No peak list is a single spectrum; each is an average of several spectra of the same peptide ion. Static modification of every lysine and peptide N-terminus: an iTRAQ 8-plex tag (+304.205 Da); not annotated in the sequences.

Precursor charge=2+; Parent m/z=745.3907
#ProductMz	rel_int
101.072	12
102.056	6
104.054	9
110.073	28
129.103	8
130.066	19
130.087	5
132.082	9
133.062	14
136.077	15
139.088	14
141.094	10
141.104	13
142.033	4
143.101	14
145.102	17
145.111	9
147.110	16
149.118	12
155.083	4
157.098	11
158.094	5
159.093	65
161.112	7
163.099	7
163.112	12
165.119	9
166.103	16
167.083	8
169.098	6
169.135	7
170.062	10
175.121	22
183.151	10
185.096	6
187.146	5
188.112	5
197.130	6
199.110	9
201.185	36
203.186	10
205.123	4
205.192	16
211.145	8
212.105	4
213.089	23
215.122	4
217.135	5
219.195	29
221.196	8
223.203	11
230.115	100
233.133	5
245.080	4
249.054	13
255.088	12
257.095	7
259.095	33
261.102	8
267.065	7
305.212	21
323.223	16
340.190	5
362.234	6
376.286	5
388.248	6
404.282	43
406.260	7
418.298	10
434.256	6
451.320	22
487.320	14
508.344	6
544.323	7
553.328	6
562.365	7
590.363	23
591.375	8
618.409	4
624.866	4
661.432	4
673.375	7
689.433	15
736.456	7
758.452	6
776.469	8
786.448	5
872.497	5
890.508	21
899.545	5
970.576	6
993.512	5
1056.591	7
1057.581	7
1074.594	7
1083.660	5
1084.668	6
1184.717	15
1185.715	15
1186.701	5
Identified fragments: 133.062 -> y1, 159.093 -> imm. W, 212.105 -> y2-H2O, 213.089 -> y2-NH3, 230.115 -> y2, 305.212 -> tag ion, 376.286 -> a1, 404.282 -> b1, 562.365 -> a2, 590.363 -> b2, 591.375 -> b2 iso1, 661.432 -> a3, 689.433 -> b3, 758.452 -> b4-H2O, 776.469 -> b4, 872.497 -> b5-H2O, 890.508 -> b5, 1056.591 -> b7-H2O, 1057.581 -> b7-NH3, 1074.594 -> b7
ID: VWVSNPSWPN
Conf.: 0.99
PTMs: only the fixed ones | Formula: C63[13C]7H100N17[15N]O18 | Theoretical neutral mass: 1488.7668 Da | Bond coverage: 8 of 9 | Residues the ladder does not order: P6-S7

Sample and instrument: Biological source: Escherichia coli. MS/MS fragmentation: HCD.